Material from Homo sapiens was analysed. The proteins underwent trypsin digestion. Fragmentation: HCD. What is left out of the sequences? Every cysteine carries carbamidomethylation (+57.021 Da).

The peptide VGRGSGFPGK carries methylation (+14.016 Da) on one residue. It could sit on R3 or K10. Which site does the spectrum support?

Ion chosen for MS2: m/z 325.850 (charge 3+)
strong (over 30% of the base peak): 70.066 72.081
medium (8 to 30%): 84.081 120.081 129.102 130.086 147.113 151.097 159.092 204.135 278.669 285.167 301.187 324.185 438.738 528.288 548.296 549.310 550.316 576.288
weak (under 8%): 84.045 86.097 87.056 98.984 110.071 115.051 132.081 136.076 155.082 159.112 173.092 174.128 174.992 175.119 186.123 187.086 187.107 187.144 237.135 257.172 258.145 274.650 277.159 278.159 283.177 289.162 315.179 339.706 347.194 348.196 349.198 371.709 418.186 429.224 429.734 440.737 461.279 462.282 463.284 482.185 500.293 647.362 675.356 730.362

ion(s): y1 at 147.113, y2 at 204.135 and y3 at 301.187 | fits: R3 | does not fit: K10. It sits on R3: VGR(+14.02)GSGFPGK.

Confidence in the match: 99%
Fragment matches:
70.07: immonium P
72.08: immonium V
84.08: immonium K-NH3
120.08: immonium F
129.10: a2
130.09: y1-NH3
147.11: y1
151.10: y3++
155.08: internal PG
186.12: y2-H2O
187.11: y2-NH3
204.14: y2
283.18: y3-H2O
285.17: internal GR(+14.02)G
301.19: y3
315.18: internal R(+14.02)GS
429.73: y9-H2O++
438.74: y9++
500.29: a6
528.29: b6
647.36: a7
675.36: b7